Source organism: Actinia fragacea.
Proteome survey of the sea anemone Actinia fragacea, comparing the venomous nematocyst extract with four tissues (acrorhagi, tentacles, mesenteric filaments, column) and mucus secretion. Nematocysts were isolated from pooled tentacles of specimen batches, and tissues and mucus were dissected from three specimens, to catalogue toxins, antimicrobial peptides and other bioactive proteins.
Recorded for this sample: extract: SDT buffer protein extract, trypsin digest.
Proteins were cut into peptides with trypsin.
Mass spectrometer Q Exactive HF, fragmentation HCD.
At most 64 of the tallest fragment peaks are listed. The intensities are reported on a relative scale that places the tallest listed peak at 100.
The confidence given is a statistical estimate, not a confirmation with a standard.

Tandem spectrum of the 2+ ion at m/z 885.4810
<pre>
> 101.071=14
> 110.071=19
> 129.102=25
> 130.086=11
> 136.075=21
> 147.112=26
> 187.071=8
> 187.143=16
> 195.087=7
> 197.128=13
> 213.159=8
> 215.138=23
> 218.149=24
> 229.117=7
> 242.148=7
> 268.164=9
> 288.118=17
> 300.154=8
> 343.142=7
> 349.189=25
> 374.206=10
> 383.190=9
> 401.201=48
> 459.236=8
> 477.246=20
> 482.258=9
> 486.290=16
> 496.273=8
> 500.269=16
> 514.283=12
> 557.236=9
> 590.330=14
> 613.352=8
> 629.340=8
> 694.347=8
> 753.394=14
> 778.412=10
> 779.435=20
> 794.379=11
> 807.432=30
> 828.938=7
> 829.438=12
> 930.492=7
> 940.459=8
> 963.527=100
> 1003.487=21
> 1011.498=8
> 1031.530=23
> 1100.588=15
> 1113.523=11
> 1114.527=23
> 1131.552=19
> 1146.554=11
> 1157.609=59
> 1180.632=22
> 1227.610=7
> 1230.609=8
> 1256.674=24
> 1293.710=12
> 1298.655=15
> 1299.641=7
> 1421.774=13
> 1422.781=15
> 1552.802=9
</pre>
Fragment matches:
147.11: y1
218.15: y2
349.19: y3
477.25: y4
590.33: y5
753.39: y6
963.53: y8
1100.59: y9
1157.61: y10
1256.67: y11
778.41: y14++
828.94: y15++
215.14: b2
401.20: b4
514.28: b5
613.35: b6
807.43: b8
1180.63: b11
1293.71: b12
1421.77: b13
1552.80: b14
129.10: y1-H2O
130.09: y1-NH3
459.24: y4-H2O
197.13: b2-H2O
268.16: b3-H2O
383.19: b4-H2O
496.27: b5-H2O
187.14: a2
486.29: a5
779.44: a8
187.07: int AD
195.09: int GH
213.16: int LV
229.12: int DL
242.15: int IQ
288.12: int TAD
300.15: int ADL
374.21: int PLY
101.07: imm Q
110.07: imm H
136.08: imm Y
829.44: y15++ 13C
1422.78: b13 13C
Sequence: ITADLVGHPLYIQMAK - high, 99%
Mods: none; Molecular formula: C81H132N20O22S; Calculated mass: 1768.9546 Da; Error: -4.0 ppm; Share of listed intensity explained: 77%; Bonds covered: 13 of 15; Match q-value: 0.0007; From protein: Guanylate cyclase (LOC116296150, A0A6P8HXB2); Observed mass: 1768.947 Da; Order not fixed by the main ion series: A3-D4, P9-L10